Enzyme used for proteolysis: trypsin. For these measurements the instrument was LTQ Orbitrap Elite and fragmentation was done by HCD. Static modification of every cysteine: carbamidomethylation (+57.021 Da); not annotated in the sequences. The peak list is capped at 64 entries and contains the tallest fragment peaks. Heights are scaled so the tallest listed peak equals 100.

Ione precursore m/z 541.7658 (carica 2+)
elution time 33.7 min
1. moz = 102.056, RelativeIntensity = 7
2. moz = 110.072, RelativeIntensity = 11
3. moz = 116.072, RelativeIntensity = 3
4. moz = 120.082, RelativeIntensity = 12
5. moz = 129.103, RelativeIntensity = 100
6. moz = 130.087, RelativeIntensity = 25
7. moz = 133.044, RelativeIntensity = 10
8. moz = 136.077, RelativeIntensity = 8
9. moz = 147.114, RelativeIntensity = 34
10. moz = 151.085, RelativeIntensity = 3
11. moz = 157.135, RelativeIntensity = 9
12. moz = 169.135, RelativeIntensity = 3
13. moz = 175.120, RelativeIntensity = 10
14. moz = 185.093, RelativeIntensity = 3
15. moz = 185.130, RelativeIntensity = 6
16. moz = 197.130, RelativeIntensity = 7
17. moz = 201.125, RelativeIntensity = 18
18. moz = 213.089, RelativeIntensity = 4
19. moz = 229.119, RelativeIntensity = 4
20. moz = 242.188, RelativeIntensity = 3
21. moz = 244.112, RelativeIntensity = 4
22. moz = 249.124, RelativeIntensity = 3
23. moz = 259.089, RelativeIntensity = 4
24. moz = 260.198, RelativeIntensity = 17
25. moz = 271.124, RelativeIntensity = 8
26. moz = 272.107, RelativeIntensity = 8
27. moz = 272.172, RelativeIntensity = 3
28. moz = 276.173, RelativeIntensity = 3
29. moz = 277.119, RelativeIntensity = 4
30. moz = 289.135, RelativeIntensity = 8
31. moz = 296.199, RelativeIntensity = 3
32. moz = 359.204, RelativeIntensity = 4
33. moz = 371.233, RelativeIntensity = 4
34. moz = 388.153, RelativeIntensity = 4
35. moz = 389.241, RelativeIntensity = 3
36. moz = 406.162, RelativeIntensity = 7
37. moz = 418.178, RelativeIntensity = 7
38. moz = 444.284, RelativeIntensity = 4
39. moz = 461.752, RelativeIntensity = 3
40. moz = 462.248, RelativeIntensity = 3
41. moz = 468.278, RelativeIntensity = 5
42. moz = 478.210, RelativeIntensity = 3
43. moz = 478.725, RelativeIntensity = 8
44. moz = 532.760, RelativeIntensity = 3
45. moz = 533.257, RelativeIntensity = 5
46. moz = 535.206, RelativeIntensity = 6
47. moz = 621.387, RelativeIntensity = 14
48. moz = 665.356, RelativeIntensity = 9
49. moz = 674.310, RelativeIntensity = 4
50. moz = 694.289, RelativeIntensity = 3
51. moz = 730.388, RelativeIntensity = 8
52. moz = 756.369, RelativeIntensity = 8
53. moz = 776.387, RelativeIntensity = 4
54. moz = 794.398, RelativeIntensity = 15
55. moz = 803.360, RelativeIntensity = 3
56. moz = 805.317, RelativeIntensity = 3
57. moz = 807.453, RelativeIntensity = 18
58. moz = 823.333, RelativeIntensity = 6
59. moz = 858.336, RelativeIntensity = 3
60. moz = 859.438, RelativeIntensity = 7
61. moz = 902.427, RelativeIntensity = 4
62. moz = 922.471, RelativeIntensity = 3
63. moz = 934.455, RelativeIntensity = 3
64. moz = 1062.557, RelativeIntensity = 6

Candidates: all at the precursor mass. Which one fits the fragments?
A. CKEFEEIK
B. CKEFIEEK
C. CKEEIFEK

CKEFEEIK (A).

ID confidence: 0.99
Labelled peaks: 147.114 y1 | 260.198 y2 | 389.241 y3 | 665.356 y5 | 794.398 y6 | 461.752 y7^2+ | 289.135 b2 | 418.178 b3 | 694.289 b5 | 823.333 b6 | 129.103 y1-18 | 130.087 y1-17 | 242.188 y2-18 | 371.233 y3-18 | 776.387 y6-18 | 271.124 b2-18 | 272.107 b2-17 | 805.317 b6-18 | 133.044 a1 | 532.760 parent-18^2+ | 533.257 parent-17^2+ | 388.153 internal-EFE-18 | 406.162 internal-EFE | 535.206 internal-EFEE | 102.056 immonium E | 120.082 immonium F